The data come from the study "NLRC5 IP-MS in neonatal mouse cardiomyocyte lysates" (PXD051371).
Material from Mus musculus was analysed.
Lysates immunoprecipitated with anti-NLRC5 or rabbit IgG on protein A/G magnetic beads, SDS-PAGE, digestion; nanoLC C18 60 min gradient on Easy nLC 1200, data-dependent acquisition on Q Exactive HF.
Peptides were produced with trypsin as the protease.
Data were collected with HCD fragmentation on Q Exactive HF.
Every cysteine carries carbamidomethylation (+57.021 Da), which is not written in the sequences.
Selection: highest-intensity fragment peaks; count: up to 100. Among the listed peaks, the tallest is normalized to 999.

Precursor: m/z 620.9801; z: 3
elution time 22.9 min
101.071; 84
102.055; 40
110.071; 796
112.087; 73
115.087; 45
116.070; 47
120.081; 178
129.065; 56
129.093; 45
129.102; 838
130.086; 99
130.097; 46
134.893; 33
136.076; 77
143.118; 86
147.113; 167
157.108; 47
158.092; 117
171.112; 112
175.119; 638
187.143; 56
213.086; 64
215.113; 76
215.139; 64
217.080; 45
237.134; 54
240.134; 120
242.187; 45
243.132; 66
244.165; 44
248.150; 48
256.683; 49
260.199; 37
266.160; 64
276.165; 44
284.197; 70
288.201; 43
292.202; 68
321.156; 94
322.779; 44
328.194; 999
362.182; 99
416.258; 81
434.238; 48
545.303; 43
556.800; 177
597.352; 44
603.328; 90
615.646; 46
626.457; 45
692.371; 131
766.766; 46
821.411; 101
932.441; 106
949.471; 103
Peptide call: HKLEM(ox)EKQEFEQLR, probability 0.98
PTMs: oxidation on M5 | Elemental formula: C80H129N23O26S | Mass error: -0.8 ppm | Matched intensity: 39% | Bond coverage: 8 of 13 | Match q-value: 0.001 | Taxon: Mus musculus
Assignments: 101.07 immonium Q; 102.06 immonium E; 110.07 immonium H; 112.09 immonium R-NH3; 120.08 immonium F; 157.11 y1-H2O; 158.09 y1-NH3; 175.12 y1; 248.15 b2-H2O; 266.16 b2; 288.20 y2; 416.26 y3; 545.30 y4; 692.37 y5; 821.41 y6; 932.44 y7-NH3; 949.47 y7